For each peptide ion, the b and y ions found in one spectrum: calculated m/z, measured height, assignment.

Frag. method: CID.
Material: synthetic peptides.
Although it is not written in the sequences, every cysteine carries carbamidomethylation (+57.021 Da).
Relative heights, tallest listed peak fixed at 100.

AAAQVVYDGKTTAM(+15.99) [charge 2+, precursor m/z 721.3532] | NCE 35
(214.119 1)[b_3]  (237.090 5)[y_2]  (338.138 3)[y_3]
(342.177 7)[b_4]  (370.168 3)[y_7^2]  (439.186 8)[y_4]
(441.246 26)[b_5]  (451.700 1)[y_8^2]  (540.314 38)[b_6]
(550.768 1)[y_10^2]  (567.281 8)[y_5]  (603.312 1)[b_12^2]
(614.798 6)[y_11^2]  (624.302 28)[y_6]  (638.830 6)[b_13^2]
(650.316 10)[y_12^2]  (685.835 17)[y_13^2]  (703.377 65)[b_7]
(739.329 31)[y_7]  (818.404 18)[b_8]  (875.426 6)[b_9]
(902.392 100)[y_8]  (1001.461 80)[y_9]  (1003.521 16)[b_10]
(1100.529 21)[y_10]  (1104.568 9)[b_11]  (1205.616 17)[b_12]
(1276.653 28)[b_13]

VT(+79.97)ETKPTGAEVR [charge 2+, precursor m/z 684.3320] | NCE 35
(274.187 33)[y_2]  (281.090 1)[b_2]  (403.230 4)[y_3]
(410.132 2)[b_3]  (429.246 3)[y_8^2]  (474.267 3)[y_4]
(479.769 18)[y_9^2]  (483.221 1)[b_9^2]  (511.180 6)[b_4]
(531.289 2)[y_5]  (544.291 23)[y_10^2]  (632.336 4)[y_6]
(634.798 6)[y_11^2]  (639.275 16)[b_5]  (729.389 100)[y_7]
(736.328 1)[b_6]  (857.484 8)[y_8]  (958.532 17)[y_9]
(965.434 2)[b_9]  (1087.574 1)[y_10]  (1094.477 11)[b_10]
(1193.545 3)[b_11]

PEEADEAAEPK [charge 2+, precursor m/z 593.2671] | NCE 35
(227.103 20)[b_2]  (258.145 1)[y_5^2]  (356.145 12)[b_3]
(373.208 16)[y_3]  (380.180 2)[y_7^2]  (427.182 13)[b_4]
(444.245 100)[y_4]  (480.219 3)[y_9^2]  (515.282 19)[y_5]
(542.209 34)[b_5]  (544.741 6)[y_10^2]  (644.325 20)[y_6]
(671.252 13)[b_6]  (742.289 83)[b_7]  (759.352 13)[y_7]
(813.326 12)[b_8]  (830.389 9)[y_8]  (942.369 3)[b_9]
(959.432 34)[y_9]  (1088.474 7)[y_10]

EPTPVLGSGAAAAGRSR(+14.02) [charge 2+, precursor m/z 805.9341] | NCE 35
(642.363 8)[y_14^2]  (692.886 6)[y_15^2]  (741.413 100)[y_16^2]
(773.438 4)[y_8]  (974.513 2)[y_11]

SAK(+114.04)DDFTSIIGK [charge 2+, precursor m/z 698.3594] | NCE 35
(204.134 4)[y_2]  (317.218 14)[y_3]  (383.229 4)[y_7^2]
(401.214 23)[b_3]  (430.302 4)[y_4]  (498.256 1)[y_9^2]
(516.241 6)[b_4]  (517.334 10)[y_5]  (618.382 13)[y_6]
(619.325 100)[y_10^2]  (631.268 5)[b_5]  (654.843 7)[y_11^2]
(765.451 10)[y_7]  (778.337 5)[b_6]  (879.384 5)[b_7]
(880.477 16)[y_8]  (966.416 4)[b_8]  (995.504 46)[y_9]
(1079.500 11)[b_9]  (1192.584 20)[b_10]  (1237.642 2)[y_10]
(1249.606 2)[b_11]

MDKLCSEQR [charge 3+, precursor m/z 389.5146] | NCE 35
(247.075 2)[b_2]  (303.178 3)[y_2]  (324.646 2)[b_5^2]
(340.145 1)[y_5^2]  (368.162 4)[b_6^2]  (375.170 1)[b_3]
(432.220 2)[y_3]  (460.735 16)[y_7^2]  (518.248 100)[y_8^2]
(519.252 53)[y_4]

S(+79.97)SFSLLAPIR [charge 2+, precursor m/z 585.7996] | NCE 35
(175.119 1)[y_1]  (255.038 2)[b_2]  (385.256 75)[y_3]
(402.106 2)[b_3]  (456.293 100)[y_4]  (458.784 2)[y_8^2]
(489.138 3)[b_4]  (569.377 44)[y_5]  (602.222 2)[b_5]
(682.461 10)[y_6]  (715.306 7)[b_6]  (769.493 9)[y_7]
(786.343 9)[b_7]  (916.561 3)[y_8]  (996.480 3)[b_9]

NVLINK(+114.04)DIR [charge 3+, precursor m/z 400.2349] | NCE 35
(175.119 1)[y_1]  (214.119 11)[b_2]  (288.203 10)[y_2]
(323.188 2)[y_4^2]  (327.203 4)[b_3]  (380.209 6)[y_5^2]
(436.751 15)[y_6^2]  (440.287 1)[b_4]  (456.251 2)[b_7^2]
(493.293 100)[y_7^2]  (542.827 5)[y_8^2]  (759.411 1)[y_5]

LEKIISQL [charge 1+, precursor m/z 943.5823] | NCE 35
(347.193 3)[y_3]  (371.229 12)[b_3]  (460.277 3)[y_4]
(484.313 68)[b_4]  (573.361 9)[y_5]  (597.397 90)[b_5]
(684.429 48)[b_6]  (701.456 35)[y_6]  (812.488 100)[b_7]
(830.498 8)[y_7]

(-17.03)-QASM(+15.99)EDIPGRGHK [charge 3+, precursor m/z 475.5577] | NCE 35
(147.113 2)[y_1]  (183.076 3)[b_2]  (270.108 6)[b_3]
(277.662 6)[y_5^2]  (326.188 83)[y_6^2]  (382.730 100)[y_7^2]
(417.144 20)[b_4]  (440.243 55)[y_8^2]  (504.765 78)[y_9^2]
(546.186 19)[b_5]  (578.282 17)[y_10^2]  (621.798 22)[y_11^2]
(639.780 14)[b_12^2]  (651.369 7)[y_6]  (661.213 48)[b_6]
(774.297 9)[b_7]